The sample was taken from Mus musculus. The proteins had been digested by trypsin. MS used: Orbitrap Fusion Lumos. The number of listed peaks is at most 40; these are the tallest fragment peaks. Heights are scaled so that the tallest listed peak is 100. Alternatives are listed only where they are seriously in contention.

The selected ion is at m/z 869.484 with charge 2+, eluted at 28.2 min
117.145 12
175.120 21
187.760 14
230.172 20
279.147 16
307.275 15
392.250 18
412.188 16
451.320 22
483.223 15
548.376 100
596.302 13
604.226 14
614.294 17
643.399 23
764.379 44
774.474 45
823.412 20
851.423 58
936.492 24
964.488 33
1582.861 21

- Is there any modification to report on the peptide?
  Yes, the peptide carries a TMTpro tag on the N-terminus and a TMTpro tag on K10.

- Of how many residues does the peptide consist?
  Number of residues: 10.

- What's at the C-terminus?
  K, lysine.

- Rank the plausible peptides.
    (tmtpro)-SENESLPEPK(tmtpro) [high]

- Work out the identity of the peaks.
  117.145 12 ?
175.120 21 ?
187.760 14 ?
230.172 20 ?
279.147 16 ?
307.275 15 ?
392.250 18 b1+
412.188 16 ?
451.320 22 y1+
483.223 15 ?
548.376 100 y2+
596.302 13 ?
604.226 14 ?
614.294 17 ?
643.399 23 ?
764.379 44 b4+
774.474 45 y4+
823.412 20 a5+
851.423 58 b5+
936.492 24 ?
964.488 33 b6+
1582.861 21 ?